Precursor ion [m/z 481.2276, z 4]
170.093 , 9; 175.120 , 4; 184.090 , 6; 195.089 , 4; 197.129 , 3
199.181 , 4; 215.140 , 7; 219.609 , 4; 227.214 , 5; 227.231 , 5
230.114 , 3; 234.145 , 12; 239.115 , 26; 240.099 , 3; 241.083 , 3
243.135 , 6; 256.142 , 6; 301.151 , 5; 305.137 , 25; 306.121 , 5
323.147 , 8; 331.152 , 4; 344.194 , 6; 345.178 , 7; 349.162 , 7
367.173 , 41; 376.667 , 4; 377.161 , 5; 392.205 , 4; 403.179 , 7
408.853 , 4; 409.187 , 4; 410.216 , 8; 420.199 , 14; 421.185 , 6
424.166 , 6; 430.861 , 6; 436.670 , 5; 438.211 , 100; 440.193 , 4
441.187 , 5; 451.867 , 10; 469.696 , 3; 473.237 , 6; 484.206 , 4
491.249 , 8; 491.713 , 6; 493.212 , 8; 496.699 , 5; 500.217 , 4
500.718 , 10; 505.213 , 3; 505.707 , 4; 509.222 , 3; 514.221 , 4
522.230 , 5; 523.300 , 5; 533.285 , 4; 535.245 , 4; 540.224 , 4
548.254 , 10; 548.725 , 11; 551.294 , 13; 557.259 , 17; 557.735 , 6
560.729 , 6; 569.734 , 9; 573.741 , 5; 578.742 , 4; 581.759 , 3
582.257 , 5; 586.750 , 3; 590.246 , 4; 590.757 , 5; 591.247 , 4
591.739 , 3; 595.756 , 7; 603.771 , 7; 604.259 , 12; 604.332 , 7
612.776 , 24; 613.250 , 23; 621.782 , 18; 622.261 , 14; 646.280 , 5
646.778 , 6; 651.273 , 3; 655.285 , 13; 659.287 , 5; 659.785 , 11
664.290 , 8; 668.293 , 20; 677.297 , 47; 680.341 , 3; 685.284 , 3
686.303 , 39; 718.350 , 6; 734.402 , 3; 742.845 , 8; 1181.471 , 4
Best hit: HTQALEELTEQLEQSK and a calcium ion in place of two protons (+37.947 Da), position not fixed by the fragments
Est. probability: 90%
Lower-ranked matches: none
Species: Danio rerio
Identified fragments: y2 = 234.145; y4 = 491.249; y5 = 604.332; y8(2+) = 500.718; y9(2+) = 557.259; y10(2+) = 621.782; y11(2+) = 686.303; y12(2+) = 742.845; b2 = 239.115; b3 = 367.173; b3(2+) = 184.090; b4 = 438.211; b4(2+) = 219.609; b5 = 551.294; b6 = 680.341; b10(2+) = 595.756; b11(2+) = 659.785; y3-18 = 344.194; y3-17 = 345.178; y4-18 = 473.237; y7-18(2+) = 441.187; y8-18(2+) = 491.713; y9-18(2+) = 548.254; y10-18(2+) = 612.776; y11-18(2+) = 677.297; b3-18 = 349.162; b4-18 = 420.199; b4-17 = 421.185; b5-18 = 533.285; b10-18(2+) = 586.750; b11-17(2+) = 651.273; a4 = 410.216; a5 = 523.300; internal LT-18 = 197.129; internal LT = 215.140; internal TQ = 230.114; internal LE = 243.135; internal TQA = 301.151

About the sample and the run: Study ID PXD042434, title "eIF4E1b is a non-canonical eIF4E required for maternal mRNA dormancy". The sample was obtained from Danio rerio. Cleavage enzyme: trypsin. Which fragmentation method? HCD.